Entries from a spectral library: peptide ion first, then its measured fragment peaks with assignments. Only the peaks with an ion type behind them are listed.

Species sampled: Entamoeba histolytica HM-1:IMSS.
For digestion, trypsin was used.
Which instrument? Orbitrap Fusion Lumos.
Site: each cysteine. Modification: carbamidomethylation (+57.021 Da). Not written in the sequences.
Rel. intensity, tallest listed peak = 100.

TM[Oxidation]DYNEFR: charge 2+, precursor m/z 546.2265
m/z:120.081; h:18; assignment:immonium F
m/z:136.076; h:46; assignment:immonium Y
m/z:158.092; h:6; assignment:y1-17
m/z:175.119; h:52; assignment:y1
m/z:185.092; h:21; assignment:b2-64
m/z:249.089; h:10; assignment:b2
m/z:322.188; h:25; assignment:y2
m/z:364.116; h:9; assignment:b3
m/z:451.229; h:7; assignment:y3
m/z:514.228; h:7; assignment:parent-64^2
m/z:565.272; h:25; assignment:y4
m/z:728.336; h:51; assignment:y5
m/z:843.362; h:100; assignment:y6
m/z:926.397; h:13; assignment:y7-64
Estimated probability: 99%